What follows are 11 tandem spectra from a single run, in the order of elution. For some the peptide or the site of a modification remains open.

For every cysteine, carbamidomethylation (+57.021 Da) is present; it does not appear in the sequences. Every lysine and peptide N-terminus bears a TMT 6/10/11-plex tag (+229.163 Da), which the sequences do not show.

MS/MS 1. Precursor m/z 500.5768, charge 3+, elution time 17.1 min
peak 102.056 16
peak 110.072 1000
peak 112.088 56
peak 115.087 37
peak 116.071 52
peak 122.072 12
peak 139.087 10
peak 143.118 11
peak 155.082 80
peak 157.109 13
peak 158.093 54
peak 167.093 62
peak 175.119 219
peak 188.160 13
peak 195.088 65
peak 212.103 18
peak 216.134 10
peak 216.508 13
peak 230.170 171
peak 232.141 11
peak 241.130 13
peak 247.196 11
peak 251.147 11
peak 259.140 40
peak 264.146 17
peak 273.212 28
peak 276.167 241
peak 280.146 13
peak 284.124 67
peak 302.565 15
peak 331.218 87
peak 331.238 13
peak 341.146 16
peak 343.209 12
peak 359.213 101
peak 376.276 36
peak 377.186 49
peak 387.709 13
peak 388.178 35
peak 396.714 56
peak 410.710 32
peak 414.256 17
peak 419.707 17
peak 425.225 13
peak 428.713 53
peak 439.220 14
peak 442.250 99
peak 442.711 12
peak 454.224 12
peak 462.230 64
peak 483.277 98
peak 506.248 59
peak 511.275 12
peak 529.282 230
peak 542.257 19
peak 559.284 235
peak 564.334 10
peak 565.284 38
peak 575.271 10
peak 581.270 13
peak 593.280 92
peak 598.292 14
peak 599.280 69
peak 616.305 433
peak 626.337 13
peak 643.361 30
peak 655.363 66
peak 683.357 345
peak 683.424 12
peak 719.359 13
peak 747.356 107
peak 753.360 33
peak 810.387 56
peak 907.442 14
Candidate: EM(+15.99)SPGHGPGETR (prob. 0.99)
Chemical formula: C58[13C]4H99N18[15N]O22S; Intensity explained: 84%; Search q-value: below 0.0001; Precursor neutral mass: 1498.709 Da; Stretches of unproven order: G9-E10
What each peak is: E immonium (102.056), H immonium (110.072), R-NH3 immonium (112.088), internal PG (155.082), y1-H2O (157.109), y1-NH3 (158.093), internal GH-CO (167.093), y1 (175.119), internal GH (195.088), internal GPG (212.103), whole tag (230.170), y2-NH3 (259.140), y2 (276.167), y5++ (280.146), internal PGE (284.124), a1 (331.218), internal GPGE (341.146), b1 (359.213), y7++ (377.186), b2-CH4SO (442.250), b6++ (442.711), y9++ (454.224), y4 (462.230), b2 (506.248), b3-CH4SO (529.282), y5-NH3 (542.257), y5 (559.284), a3 (565.284), b3-H2O (575.271), b3 (593.280), y6-H2O (598.292), y6-NH3 (599.280), y6 (616.305), b4-CH4SO (626.337), b5-CH4SO (683.357), a5 (719.359), b5 (747.356), y7 (753.360), y8 (810.387), y9 (907.442)

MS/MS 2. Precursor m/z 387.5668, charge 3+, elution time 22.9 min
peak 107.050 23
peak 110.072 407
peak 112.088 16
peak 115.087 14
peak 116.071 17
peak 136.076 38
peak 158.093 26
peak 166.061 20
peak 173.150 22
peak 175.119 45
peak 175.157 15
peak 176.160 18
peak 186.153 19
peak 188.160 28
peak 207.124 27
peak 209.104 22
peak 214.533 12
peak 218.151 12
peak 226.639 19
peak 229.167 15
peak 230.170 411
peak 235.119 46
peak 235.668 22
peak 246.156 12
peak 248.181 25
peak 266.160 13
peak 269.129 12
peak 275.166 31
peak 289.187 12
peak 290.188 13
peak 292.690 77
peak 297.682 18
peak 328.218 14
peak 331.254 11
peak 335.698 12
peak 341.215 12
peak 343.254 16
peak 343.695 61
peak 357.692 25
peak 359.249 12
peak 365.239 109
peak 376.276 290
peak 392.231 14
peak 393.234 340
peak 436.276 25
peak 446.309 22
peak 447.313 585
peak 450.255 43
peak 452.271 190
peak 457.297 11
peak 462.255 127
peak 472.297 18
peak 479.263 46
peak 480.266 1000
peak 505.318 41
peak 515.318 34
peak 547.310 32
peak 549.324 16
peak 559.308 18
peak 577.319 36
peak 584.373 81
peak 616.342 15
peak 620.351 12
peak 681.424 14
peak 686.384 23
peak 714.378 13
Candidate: RPTPAPHR (prob. 0.55)
Precursor neutral mass: 1159.679 Da
What each peak is: H immonium (110.072), R-NH3 immonium (112.088), y1-NH3 (158.093), y1 (175.119), whole tag (230.170), b3++ (292.690), b4++ (341.215), y4-H2O (462.255), y4 (480.266), y5 (577.319), b3 (584.373), b4 (681.424)

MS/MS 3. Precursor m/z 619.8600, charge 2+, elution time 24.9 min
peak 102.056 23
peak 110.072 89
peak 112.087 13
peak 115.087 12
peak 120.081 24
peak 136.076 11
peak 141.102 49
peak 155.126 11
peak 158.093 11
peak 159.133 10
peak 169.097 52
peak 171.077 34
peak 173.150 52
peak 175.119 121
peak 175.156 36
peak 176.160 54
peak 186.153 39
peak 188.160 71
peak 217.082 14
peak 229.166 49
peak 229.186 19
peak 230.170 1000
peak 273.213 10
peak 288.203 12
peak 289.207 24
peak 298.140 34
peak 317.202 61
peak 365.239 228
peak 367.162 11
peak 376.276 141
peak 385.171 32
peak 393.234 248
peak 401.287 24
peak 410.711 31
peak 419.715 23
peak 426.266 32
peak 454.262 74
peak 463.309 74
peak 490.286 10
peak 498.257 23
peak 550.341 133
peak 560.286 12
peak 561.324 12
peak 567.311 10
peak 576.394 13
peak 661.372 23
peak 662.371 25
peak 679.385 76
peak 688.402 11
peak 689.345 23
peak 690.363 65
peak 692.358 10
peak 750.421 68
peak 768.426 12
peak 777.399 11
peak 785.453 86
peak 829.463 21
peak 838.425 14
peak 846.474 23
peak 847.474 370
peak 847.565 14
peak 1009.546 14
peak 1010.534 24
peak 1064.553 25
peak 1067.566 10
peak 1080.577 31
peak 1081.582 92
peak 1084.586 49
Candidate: SHPASELLR (prob. 0.98)
Chemical formula: C51[13C]4H92N15[15N]O16; Intensity explained: 47%; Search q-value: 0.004; Precursor neutral mass: 1237.705 Da; Stretches of unproven order: A4-E6
What each peak is: E immonium (102.056), H immonium (110.072), R-NH3 immonium (112.087), y1-NH3 (158.093), y1 (175.119), whole tag (230.170), y2 (288.203), a1 (289.207), b1 (317.202), internal PASE (385.171), y7++ (393.234), y3 (401.287), b6-H2O++ (410.711), b6++ (419.715), a2 (426.266), b2 (454.262), internal PASEL (498.257), y6 (688.402), y7-NH3 (768.426), y7 (785.453), b6 (838.425)

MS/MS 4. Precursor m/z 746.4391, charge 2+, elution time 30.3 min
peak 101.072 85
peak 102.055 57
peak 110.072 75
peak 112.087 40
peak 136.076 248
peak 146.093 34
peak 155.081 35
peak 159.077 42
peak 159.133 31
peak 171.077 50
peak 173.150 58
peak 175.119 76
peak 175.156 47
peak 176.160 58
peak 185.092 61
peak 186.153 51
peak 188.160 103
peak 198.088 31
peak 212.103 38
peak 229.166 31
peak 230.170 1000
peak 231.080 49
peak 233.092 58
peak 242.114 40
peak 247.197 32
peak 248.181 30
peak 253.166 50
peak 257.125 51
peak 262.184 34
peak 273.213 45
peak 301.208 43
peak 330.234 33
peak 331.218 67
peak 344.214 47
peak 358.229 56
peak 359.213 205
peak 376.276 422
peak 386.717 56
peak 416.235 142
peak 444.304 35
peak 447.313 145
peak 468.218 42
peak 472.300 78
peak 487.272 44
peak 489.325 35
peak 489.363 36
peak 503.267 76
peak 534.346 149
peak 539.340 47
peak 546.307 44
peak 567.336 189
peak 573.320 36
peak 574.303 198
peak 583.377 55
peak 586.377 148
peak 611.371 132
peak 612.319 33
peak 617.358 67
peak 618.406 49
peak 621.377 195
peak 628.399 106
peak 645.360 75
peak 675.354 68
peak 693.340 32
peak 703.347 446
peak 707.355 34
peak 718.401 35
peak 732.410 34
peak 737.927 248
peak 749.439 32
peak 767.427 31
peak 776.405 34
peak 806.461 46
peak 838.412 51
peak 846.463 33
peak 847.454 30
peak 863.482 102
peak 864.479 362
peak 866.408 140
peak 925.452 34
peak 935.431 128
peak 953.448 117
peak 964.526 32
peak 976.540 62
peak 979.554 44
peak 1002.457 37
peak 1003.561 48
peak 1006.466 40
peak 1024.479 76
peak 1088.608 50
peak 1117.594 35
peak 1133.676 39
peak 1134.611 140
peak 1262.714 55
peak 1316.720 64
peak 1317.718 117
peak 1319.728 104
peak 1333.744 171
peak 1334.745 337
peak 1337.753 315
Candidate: EIRPGGNYK (prob. 0.99)
Chemical formula: C61[13C]8H112N16[15N]2O18; Intensity explained: 36%; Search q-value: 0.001; Precursor neutral mass: 1490.864 Da; Stretches of unproven order: G5-N7
What each peak is: E immonium (102.055), R-NH3 immonium (112.087), Y immonium (136.076), internal PGG (212.103), whole tag (230.170), a1 (331.218), b1 (359.213), y1 (376.276), a2 (444.304), b2 (472.300), y2 (539.340), y8++ (567.336), b3-NH3 (611.371), b3 (628.399), p-NH3++ (737.927), y5 (767.427), y6-NH3 (847.454), y6 (864.479), y7-NH3 (1003.561)

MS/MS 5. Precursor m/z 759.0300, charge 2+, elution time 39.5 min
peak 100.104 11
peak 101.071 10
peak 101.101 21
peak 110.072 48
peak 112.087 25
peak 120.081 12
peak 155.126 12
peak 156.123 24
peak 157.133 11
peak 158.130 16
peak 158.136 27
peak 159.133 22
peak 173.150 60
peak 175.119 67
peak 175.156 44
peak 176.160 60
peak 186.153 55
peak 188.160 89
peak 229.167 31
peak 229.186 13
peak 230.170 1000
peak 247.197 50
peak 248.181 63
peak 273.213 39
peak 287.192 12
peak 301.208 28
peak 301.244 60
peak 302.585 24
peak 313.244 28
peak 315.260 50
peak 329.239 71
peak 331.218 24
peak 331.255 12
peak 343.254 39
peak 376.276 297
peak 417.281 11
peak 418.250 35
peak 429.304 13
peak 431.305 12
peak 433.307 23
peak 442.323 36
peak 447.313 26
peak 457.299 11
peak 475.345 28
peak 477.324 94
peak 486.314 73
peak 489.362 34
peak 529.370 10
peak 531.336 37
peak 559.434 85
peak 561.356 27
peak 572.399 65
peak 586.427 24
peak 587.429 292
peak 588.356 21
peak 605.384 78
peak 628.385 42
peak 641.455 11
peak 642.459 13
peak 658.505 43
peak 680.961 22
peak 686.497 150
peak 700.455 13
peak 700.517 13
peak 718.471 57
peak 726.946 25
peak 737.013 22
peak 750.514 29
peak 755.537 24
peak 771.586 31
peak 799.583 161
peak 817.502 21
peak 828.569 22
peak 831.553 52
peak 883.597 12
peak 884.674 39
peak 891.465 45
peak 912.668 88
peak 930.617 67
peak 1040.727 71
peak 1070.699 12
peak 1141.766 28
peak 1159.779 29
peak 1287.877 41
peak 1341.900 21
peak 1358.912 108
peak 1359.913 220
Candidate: KVLIQTK (prob. 0.99)
Chemical formula: C62[13C]12H132N13[15N]3O16; Intensity explained: 54%; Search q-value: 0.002; Precursor neutral mass: 1516.045 Da; Stretches of unproven order: none
What each peak is: Q immonium (101.071), whole tag (230.170), y1 (376.276), y6-NH3++ (457.299), y2 (477.324), a1 (559.434), b1 (587.429), y3-NH3 (588.356), y3 (605.384), a2 (658.505), b2 (686.497), y4-H2O (700.455), y4 (718.471), p-NH3++ (750.514), a3 (771.586), b3 (799.583), y5 (831.553), a4 (884.674), b4 (912.668), y6 (930.617), b5 (1040.727), b6 (1141.766)

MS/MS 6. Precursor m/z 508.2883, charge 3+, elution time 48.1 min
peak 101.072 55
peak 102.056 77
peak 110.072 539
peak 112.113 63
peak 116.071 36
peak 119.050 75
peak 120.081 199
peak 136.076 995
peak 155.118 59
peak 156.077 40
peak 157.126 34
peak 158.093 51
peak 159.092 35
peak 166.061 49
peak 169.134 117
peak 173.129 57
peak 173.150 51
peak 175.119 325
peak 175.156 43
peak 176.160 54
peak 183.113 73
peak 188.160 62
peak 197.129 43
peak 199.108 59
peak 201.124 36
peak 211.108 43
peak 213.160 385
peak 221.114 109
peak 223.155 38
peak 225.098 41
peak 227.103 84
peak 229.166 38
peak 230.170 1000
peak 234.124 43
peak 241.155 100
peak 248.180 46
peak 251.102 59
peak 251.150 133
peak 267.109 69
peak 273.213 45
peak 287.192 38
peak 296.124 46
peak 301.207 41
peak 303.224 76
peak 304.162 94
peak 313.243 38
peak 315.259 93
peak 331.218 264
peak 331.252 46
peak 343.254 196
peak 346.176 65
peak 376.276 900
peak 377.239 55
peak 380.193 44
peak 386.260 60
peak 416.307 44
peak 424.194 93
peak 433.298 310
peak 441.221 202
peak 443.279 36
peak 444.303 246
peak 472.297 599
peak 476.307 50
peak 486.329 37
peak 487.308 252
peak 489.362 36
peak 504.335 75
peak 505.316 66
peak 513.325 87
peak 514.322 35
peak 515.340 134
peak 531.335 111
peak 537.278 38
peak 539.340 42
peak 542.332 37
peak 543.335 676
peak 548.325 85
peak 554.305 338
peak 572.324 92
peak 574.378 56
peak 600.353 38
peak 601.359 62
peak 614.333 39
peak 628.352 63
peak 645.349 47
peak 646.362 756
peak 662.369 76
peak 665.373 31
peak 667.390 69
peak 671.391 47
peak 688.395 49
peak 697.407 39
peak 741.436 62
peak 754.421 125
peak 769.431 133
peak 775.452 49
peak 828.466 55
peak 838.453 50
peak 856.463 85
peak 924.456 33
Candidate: LEAPESILHER (prob. 0.99)
Chemical formula: C64[13C]4H112N17[15N]O21; Intensity explained: 41%; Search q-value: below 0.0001; Precursor neutral mass: 1521.843 Da; Stretches of unproven order: P4-E5
What each peak is: E immonium (102.056), H immonium (110.072), y1-NH3 (158.093), y1 (175.119), y3++ (221.114), whole tag (230.170), y2 (304.162), a1 (315.259), b1 (343.254), internal LHE (380.193), y3-NH3 (424.194), y3 (441.221), a2 (444.303), b2 (472.297), a3 (515.340), y4-NH3 (537.278), b3 (543.335), y4 (554.305), y5 (667.390), a5 (741.436), y6 (754.421), b5 (769.431), a6 (828.466), b6-H2O (838.453), b6 (856.463)

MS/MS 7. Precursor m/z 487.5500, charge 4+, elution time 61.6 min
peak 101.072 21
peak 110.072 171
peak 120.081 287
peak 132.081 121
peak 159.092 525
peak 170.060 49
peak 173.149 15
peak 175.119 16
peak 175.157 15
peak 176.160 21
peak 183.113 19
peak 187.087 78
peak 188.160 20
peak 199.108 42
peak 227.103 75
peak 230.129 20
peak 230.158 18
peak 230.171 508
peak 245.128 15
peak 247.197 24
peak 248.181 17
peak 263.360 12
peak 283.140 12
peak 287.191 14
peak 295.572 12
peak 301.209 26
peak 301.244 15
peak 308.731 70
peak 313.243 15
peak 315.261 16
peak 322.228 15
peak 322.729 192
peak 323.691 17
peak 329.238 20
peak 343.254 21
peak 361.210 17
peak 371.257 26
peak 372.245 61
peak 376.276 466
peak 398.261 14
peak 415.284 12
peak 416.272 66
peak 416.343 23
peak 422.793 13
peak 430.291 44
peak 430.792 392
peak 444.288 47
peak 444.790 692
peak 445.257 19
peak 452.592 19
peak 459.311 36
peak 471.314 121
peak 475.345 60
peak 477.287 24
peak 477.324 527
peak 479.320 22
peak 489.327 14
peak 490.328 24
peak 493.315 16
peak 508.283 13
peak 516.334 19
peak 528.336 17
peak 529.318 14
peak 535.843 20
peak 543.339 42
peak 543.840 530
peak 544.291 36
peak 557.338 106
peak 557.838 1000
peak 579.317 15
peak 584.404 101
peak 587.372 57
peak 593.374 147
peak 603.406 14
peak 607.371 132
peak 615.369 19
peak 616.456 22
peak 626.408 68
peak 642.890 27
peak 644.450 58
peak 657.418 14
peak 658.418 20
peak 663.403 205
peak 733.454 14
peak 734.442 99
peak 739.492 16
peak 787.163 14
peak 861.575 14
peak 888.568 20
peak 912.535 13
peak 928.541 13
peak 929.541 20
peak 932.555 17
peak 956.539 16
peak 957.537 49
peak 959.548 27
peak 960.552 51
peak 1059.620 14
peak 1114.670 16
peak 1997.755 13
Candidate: GKPFPEVAWTK (prob. 0.99)
Chemical formula: C85[13C]12H150N17[15N]3O21; Intensity explained: 60%; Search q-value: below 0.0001; Precursor neutral mass: 1946.171 Da; Stretches of unproven order: none
What each peak is: F immonium (120.081), W immonium (159.092), internal PE-CO (199.108), internal PE (227.103), y2-H2O++ (230.158), whole tag (230.171), internal PF (245.128), b1 (287.191), b2++ (322.729), y3-NH3++ (323.691), b3++ (371.257), y1 (376.276), b4++ (444.790), y2-H2O (459.311), y2 (477.324), b5++ (493.315), b6++ (557.838), b7++ (607.371), a2 (616.456), b8++ (642.890), b2 (644.450), y3 (663.403), y4 (734.442), b4 (888.568), b6 (1114.670)

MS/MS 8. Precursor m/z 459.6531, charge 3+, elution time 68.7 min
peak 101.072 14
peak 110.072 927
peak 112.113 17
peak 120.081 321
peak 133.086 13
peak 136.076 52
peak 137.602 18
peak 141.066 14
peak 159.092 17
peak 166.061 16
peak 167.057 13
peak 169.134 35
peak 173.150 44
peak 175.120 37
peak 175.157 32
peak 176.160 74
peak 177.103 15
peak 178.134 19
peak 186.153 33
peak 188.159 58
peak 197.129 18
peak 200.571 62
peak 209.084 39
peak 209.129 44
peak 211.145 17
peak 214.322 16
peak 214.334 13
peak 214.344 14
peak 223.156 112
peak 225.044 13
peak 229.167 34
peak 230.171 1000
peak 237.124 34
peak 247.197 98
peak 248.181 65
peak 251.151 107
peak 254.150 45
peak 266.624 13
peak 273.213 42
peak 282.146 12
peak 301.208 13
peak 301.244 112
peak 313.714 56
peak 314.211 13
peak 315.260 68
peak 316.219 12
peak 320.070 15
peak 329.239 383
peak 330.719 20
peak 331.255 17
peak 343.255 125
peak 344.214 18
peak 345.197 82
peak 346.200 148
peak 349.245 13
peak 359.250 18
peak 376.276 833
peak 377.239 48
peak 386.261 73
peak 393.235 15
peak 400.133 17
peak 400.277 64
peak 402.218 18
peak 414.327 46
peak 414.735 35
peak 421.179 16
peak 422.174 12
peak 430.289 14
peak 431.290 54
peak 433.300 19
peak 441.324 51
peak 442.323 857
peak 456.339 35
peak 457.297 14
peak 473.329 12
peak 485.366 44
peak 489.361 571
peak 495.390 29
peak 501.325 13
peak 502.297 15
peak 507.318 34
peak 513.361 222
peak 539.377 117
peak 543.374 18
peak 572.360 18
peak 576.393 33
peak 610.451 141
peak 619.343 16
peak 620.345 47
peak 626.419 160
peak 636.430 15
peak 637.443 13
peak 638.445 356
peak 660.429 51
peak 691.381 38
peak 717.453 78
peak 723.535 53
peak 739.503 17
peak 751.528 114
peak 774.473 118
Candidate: VLPVLHLK (prob. 0.99)
Chemical formula: C61[13C]8H119N13[15N]2O13; Intensity explained: 65%; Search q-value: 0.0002; Precursor neutral mass: 1375.937 Da; Stretches of unproven order: none
What each peak is: H immonium (110.072), internal PV-CO (169.134), internal PV (197.129), internal LP (211.145), internal LH-CO (223.156), whole tag (230.171), internal LH (251.151), a1 (301.244), y3++ (313.714), b1 (329.239), y1-NH3 (359.250), y1 (376.276), a2 (414.327), b2 (442.323), y2 (489.361), b3 (539.377), a4 (610.451), y3 (626.419), b4 (638.445), a5 (723.535), y4 (739.503), b5 (751.528)

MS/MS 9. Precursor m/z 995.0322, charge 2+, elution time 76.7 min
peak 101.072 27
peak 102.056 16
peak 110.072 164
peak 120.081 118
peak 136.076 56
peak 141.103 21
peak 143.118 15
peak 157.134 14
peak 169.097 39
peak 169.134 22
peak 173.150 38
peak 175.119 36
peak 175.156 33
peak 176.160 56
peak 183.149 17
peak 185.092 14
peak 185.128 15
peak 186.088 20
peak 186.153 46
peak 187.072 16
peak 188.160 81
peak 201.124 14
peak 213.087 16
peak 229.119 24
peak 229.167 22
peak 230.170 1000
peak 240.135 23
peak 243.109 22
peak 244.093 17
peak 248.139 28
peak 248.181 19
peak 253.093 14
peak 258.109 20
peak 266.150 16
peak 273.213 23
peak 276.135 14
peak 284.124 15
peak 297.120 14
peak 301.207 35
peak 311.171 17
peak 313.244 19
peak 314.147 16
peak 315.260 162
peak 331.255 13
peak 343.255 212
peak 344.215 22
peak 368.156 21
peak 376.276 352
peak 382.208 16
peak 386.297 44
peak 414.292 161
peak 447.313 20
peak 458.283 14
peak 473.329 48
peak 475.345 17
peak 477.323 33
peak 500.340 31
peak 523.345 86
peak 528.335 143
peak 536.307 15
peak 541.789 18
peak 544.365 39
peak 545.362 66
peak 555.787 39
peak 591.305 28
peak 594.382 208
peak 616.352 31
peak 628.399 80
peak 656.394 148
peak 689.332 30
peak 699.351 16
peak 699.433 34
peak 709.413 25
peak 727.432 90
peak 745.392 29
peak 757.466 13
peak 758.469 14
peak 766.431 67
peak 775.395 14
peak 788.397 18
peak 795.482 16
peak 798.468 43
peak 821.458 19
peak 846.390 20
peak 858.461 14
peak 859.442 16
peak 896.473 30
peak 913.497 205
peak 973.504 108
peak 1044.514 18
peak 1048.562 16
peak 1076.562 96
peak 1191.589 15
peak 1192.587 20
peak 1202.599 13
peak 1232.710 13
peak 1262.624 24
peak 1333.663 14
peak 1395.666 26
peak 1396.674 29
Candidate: LANQAADYFGDAFK (prob. 0.99)
Chemical formula: C86[13C]8H139N19[15N]2O26; Intensity explained: 68%; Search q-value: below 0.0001; Precursor neutral mass: 1988.050 Da; Stretches of unproven order: none
What each peak is: Q immonium (101.072), F immonium (120.081), Y immonium (136.076), internal AN (186.088), internal AD (187.072), whole tag (230.170), internal NQ (243.109), internal GDA (244.093), internal AAD (258.109), internal ANQ (314.147), a1 (315.260), b1 (343.255), y1 (376.276), a2 (386.297), b2 (414.292), a3 (500.340), y2 (523.345), b3 (528.335), y3 (594.382), a4 (628.399), b4 (656.394), a5 (699.433), y4 (709.413), b5 (727.432), y5 (766.431), b6 (798.468), b7-NH3 (896.473), b7 (913.497), a8 (1048.562), b8 (1076.562), y8 (1191.589), y8 iso1 (1192.587), y9 (1262.624), y10 (1333.663), b11 (1395.666), b11 iso1 (1396.674)

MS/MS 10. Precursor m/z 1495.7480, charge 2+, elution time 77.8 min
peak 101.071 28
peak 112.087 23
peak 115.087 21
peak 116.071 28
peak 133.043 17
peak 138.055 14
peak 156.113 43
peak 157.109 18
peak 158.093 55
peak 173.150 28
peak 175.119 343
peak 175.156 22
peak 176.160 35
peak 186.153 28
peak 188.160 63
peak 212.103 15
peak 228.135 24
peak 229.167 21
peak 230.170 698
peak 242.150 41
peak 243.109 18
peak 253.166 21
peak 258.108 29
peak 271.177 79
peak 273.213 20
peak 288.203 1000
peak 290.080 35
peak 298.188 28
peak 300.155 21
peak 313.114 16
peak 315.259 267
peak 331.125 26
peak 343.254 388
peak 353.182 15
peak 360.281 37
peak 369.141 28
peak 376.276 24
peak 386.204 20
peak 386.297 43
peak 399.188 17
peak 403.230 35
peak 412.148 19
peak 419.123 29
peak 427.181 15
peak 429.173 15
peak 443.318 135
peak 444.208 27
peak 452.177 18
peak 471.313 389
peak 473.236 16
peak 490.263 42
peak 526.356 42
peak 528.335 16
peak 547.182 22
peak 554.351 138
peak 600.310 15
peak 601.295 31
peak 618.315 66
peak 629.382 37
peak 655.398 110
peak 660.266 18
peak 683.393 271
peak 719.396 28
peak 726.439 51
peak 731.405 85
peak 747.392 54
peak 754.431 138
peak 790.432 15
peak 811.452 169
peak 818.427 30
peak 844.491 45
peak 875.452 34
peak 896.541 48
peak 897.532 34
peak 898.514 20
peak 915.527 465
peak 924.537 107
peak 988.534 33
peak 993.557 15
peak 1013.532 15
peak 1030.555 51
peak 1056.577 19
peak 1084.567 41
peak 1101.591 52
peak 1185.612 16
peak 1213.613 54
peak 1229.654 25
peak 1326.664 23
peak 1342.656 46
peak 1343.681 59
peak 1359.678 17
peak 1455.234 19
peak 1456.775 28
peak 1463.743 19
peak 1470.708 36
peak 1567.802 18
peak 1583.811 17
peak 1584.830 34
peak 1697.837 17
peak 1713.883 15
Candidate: LQM(+15.99)EAGLCEEQLNQADALLQSDIR (prob. 0.99)
Chemical formula: C121[13C]4H209N34[15N]O45S2; Intensity explained: 85%; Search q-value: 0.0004; Precursor neutral mass: 2989.481 Da; Stretches of unproven order: M3-E4, C8-E9
What each peak is: Q immonium (101.071), R-NH3 immonium (112.087), C(cam) immonium (133.043), y1-H2O (157.109), y1-NH3 (158.093), y1 (175.119), internal LN (228.135), whole tag (230.170), internal QL (242.150), internal NQ (243.109), internal EQ (258.108), y2-NH3 (271.177), y2 (288.203), internal CE (290.080), internal DAL (300.155), internal QSD-H2O (313.114), a1 (315.259), internal QSD (331.125), b1 (343.254), y3-NH3 (386.204), y3 (403.230), internal CEE (419.123), internal NQAD (429.173), a2 (443.318), internal LQSD (444.208), b2 (471.313), y4-NH3 (473.236), y4 (490.263), internal CEEQ (547.182), b3-CH4SO (554.351), y5-H2O (600.310), y5-NH3 (601.295), y5 (618.315), b4-CH4SO (683.393), a4 (719.396), y6 (731.405), b4 (747.392), b5-CH4SO (754.431), a5 (790.432), b6-CH4SO (811.452), b5 (818.427), y7 (844.491), b6 (875.452), y8 (915.527), b7-CH4SO (924.537), b7 (988.534), y9-NH3 (1013.532), y9 (1030.555), y10-NH3 (1084.567), y10 (1101.591), b9-CH4SO (1213.613), y11 (1229.654), y12-NH3 (1326.664), b10-CH4SO (1342.656), y12 (1343.681), y13 (1456.775), p-CH4SO++ (1463.743), b11-CH4SO (1470.708), y14-NH3 (1567.802), y14 (1584.830), b13-CH4SO (1697.837), y15 (1713.883)

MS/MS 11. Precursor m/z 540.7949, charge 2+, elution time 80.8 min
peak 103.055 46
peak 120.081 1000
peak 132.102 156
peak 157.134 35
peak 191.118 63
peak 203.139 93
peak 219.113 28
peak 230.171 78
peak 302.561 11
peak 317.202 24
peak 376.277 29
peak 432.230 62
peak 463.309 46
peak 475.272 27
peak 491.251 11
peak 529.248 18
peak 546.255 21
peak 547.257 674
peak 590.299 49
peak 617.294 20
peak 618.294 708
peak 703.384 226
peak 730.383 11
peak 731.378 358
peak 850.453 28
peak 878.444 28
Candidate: SDDALFAL (prob. 0.99)
Chemical formula: C46[13C]4H78N9[15N]O16; Intensity explained: 93%; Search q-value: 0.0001; Precursor neutral mass: 1079.575 Da; Stretches of unproven order: none
What each peak is: F immonium (120.081), y1 (132.102), internal FA-CO (191.118), y2 (203.139), internal FA (219.113), whole tag (230.171), b1 (317.202), b2 (432.230), b3-H2O (529.248), b3 (547.257), a4 (590.299), b4 (618.294), a5 (703.384), b5 (731.378), a6 (850.453), b6 (878.444)

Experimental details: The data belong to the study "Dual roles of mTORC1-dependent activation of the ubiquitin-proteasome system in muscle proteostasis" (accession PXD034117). The sample was taken from Mus musculus. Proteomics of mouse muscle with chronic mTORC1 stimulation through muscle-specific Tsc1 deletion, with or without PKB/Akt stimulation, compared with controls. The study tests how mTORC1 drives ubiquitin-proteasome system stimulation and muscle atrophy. Experimental condition: material: skeletal muscle. The digestion used trypsin. The mass spectrometer used for acquisition was Q Exactive HF.